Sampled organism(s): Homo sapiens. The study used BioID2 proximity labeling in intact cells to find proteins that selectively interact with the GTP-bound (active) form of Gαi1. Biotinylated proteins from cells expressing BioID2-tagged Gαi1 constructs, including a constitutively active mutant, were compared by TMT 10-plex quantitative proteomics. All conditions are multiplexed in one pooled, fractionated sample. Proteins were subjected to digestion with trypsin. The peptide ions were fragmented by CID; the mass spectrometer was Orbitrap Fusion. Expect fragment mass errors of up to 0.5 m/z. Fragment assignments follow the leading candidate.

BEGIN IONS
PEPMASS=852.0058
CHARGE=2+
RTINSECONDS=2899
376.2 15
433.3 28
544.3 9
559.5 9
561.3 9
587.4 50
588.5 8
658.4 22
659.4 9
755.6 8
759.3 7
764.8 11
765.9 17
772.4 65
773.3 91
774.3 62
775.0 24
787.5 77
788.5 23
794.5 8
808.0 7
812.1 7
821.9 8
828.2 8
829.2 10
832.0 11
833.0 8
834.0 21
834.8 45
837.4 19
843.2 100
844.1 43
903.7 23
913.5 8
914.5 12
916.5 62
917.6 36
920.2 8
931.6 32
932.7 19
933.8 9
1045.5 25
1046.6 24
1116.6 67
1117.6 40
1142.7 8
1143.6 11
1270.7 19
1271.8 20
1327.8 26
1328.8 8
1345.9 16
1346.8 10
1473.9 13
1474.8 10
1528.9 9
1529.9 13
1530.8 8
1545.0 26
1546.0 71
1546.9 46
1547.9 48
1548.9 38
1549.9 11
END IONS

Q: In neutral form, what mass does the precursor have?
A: Using (m/z − 1.00728) × 2, the mass is 1701.997 Da.

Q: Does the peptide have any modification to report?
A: Yes; a TMT 6/10/11-plex tag on the N-terminus, a TMT 6/10/11-plex tag on K1 and a TMT 6/10/11-plex tag on K10.

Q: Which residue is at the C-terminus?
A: It is lysine (K).

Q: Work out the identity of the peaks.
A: 376.2 -> y1 | 433.3 -> y2 | 544.3 -> y3-NH3 | 559.5 -> a1 | 561.3 -> y3 | 587.4 -> b1 | 588.5 -> b1 13C | 658.4 -> b2 or y4-NH3 | 755.6 -> y5-NH3 | 772.4 -> y5 | 787.5 -> b3 | 788.5 -> b3 13C | 843.2 -> precursor-H2O++ | 913.5 -> b5-H2O | 914.5 -> b5-NH3 | 916.5 -> y7 | 917.6 -> y7 13C | 931.6 -> b5 | 932.7 -> b5 13C | 1045.5 -> y8 | 1116.6 -> y9 | 1117.6 -> y9 13C | 1142.7 -> b7 | 1270.7 -> b8 | 1327.8 -> b9 | 1328.8 -> b9 13C

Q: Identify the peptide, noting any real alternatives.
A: [+229.1629]-K[+229.1629]AEGSPNQGK[+229.1629]
Certainty: very strong
Also possible: none